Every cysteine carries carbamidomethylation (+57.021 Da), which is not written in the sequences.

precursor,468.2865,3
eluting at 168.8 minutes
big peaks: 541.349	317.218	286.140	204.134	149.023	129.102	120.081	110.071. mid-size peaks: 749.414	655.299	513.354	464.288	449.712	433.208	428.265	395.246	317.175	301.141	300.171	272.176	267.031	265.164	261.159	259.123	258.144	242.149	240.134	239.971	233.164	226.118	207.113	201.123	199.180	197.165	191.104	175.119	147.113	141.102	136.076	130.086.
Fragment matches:
147.113,y1 +K
204.134,y2 +G
317.218,y3 +I
464.288,y4 +F
749.414,y7 +GDI
428.265,b3 +KLW
541.349,b4 +I
129.102,y1-H2O
130.086,y1-NH3
513.354,a4
286.140,LGD internal
433.208,GDIF internal
120.081,immonium F
Best match: KLWILGDIFIGK
Reliability: 99%
Next best: none close
Molecular formula: C70H111N15O15
Calculated mass: 1401.8384 Da
Bond coverage: 7 of 11
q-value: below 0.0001
Precursor neutral mass: 1401.838 Da

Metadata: Taxon: Schistosoma mansoni. Conditions of this sample: material: male posterior third (back end); time: adult, 45 days after mouse infection; sex: male. Peptides were produced with trypsin as the protease.